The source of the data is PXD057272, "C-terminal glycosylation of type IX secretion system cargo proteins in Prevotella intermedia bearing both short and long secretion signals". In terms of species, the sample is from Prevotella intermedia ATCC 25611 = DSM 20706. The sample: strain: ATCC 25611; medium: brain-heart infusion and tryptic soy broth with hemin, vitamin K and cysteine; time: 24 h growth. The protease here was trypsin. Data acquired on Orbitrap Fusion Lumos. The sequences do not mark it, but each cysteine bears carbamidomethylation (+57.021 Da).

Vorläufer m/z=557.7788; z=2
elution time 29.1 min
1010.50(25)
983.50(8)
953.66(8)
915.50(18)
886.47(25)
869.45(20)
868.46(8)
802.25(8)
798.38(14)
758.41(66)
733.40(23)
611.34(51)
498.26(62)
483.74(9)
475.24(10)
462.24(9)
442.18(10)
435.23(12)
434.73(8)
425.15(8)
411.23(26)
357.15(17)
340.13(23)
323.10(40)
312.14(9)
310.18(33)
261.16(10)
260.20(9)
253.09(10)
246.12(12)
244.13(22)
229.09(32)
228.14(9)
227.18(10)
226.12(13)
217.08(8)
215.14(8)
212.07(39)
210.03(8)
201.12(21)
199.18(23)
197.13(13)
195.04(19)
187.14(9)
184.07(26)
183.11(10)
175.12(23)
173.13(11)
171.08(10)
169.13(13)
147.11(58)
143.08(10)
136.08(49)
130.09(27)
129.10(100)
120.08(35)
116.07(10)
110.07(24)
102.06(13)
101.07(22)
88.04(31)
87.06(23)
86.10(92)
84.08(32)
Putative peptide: NNQFLSTYK (99%)
Monoisotopic mass: 1113.5455 Da | Precursor mass error: -2.2 ppm | Intensity explained: 64%
Ions assigned:
84.08  imm K-NH3
86.10  imm L/I
87.06  a1
101.07  imm Q
120.08  imm F
129.10  y1-H2O
130.09  y1-NH3
136.08  imm Y
147.11  y1
173.13  internal LS-CO
183.11  internal LS-H2O
201.12  internal LS
212.07  b2-NH3
229.09  b2
261.16  internal FL
310.18  y2
340.13  b3-NH3
357.15  b3
411.23  y3
434.73  y7-H2O^2+
435.23  y7-NH3^2+
498.26  y4
611.34  y5
758.41  y6
868.46  y7-H2O
869.45  y7-NH3
886.47  y7
983.50  y8-NH3